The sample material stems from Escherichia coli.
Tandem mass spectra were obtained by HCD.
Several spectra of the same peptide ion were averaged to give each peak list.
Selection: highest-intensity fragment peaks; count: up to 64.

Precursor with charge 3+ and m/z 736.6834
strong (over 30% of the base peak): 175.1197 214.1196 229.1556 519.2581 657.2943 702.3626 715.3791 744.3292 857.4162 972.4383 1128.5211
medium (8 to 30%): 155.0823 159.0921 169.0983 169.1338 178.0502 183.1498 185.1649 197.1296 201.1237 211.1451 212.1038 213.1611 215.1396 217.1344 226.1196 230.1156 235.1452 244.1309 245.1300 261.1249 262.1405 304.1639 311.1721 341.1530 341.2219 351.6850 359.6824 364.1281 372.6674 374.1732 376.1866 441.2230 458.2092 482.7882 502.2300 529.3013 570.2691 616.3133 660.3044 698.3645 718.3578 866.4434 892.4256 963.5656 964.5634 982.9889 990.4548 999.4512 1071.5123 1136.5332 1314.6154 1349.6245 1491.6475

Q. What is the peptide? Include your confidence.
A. KFENPVY[Oxidation]WGVDLSSEHER 99%

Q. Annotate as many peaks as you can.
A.
744.3292 y6
972.4383 y8
857.4162 y7
657.2943 y5
1128.5211 y10
519.2581 b4
175.1197 y1
715.3791 b6
502.2300 b4-NH3
201.1237 int. LS
1314.6154 y11
718.3578 int. PVY[Oxidation]WGV
441.2230 y3
159.0921 W immonium
169.1338 int. PV-CO
372.6674 y6++
1071.5123 y9
197.1296 int. PV
341.1530 int. ENP
570.2691 y4
458.2092 int. WGVD
311.1721 int. NPV
212.1038 int. NP
616.3133 b5
304.1639 y2
376.1866 int. PVY[Oxidation]

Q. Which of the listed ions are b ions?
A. b4, b5 and b6.